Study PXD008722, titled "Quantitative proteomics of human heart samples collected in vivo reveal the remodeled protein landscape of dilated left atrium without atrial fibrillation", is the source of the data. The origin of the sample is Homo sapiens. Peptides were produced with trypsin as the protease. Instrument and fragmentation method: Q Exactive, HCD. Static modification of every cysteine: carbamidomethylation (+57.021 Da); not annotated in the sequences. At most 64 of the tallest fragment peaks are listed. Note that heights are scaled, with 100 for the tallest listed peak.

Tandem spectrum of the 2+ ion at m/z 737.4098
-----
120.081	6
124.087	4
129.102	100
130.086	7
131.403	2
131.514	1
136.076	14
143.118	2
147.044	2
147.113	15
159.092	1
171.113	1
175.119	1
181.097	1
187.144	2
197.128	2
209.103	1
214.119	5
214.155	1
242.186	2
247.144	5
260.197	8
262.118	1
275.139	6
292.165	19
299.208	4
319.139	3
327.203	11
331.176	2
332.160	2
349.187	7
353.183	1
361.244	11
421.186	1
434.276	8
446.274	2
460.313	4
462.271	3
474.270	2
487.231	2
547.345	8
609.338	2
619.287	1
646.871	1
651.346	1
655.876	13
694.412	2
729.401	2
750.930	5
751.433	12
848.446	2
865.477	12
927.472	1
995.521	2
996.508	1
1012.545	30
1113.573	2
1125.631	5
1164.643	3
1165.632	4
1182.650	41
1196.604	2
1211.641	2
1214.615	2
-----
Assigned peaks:
147.113 y1 +K
260.197 y2 +L
361.244 y3 +T
460.313 y4 +V
547.345 y5 +S
694.412 y6 +F
751.433 y7 +G
865.477 y8 +N
1012.545 y9 +F
1125.631 y10 +I
1182.650 y11 +G
655.876 y12^2 +K
292.165 b2 +YK
349.187 b3 +G
462.271 b4 +I
609.338 b5 +F
927.472 b8 +NGF
1113.573 b10 +SV
1214.615 b11 +T
129.102 y1-H2O
130.086 y1-NH3
242.186 y2-H2O
848.446 y8-NH3
995.521 y9-NH3
1164.643 y11-H2O
1165.632 y11-NH3
646.871 y12-H2O^2
275.139 b2-NH3
331.176 b3-H2O
332.160 b3-NH3
1196.604 b11-H2O
434.276 a4
143.118 internal-GI-CO
171.113 internal-GI
262.118 internal-FN
299.208 internal-KGI
319.139 internal-FNG
446.274 internal-KGIF
120.081 imm. F
136.076 imm. Y
Candidate: YKGIFNGFSVTLK - high
Mods: none | Error: +1.6 ppm | Matched intensity: 86% | Bonds covered: 12 of 12 | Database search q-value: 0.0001 | From protein: Solute carrier family 25 member 3 (SLC25A3, Q00325) | Location: 100-112 | Organism: Homo sapiens | Order not fixed by the main ion series: none